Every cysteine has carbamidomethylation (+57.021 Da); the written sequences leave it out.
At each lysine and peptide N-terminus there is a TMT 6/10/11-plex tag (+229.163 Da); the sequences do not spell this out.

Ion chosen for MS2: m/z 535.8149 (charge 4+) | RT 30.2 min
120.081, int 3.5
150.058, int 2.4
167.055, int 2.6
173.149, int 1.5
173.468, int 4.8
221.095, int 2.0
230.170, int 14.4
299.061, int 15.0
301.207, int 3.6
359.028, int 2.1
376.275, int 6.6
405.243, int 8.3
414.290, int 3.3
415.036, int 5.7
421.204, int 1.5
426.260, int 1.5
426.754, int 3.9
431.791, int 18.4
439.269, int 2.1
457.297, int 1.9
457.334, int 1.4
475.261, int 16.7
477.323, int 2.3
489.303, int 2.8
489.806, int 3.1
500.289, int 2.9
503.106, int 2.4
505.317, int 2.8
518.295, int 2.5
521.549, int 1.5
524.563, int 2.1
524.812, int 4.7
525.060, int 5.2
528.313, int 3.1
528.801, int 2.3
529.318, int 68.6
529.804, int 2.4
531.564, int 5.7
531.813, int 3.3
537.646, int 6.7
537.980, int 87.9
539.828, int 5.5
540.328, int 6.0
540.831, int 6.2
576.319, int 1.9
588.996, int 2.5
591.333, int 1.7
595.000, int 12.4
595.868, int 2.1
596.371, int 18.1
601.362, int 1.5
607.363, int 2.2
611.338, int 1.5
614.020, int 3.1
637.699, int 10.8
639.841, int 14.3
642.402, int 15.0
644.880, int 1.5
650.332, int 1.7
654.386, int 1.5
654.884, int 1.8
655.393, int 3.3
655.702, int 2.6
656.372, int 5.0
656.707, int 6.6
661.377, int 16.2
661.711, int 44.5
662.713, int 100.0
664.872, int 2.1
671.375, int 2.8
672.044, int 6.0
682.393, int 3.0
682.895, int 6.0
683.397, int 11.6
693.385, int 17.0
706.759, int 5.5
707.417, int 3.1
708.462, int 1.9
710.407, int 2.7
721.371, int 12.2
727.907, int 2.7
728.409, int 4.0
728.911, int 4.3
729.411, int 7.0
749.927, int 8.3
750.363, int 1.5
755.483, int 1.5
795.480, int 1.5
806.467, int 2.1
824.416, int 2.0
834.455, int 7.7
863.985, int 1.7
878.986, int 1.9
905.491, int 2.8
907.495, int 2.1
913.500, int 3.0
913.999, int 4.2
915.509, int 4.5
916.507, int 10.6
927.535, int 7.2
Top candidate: no confident match

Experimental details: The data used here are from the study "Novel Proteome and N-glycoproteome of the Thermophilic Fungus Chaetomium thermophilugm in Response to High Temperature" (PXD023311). Sample: Thermochaetoides thermophila. Experimental condition: strain: CGMCC 3.17990; material: mycelium; medium: CCM medium; time: 3 days growth; temperature: 30, 50 and 55 °C mixed in one TMT set; fraction: 1. The proteins were cleaved with trypsin. Mass spectrometer: Q Exactive Plus. Fragmentation method: HCD.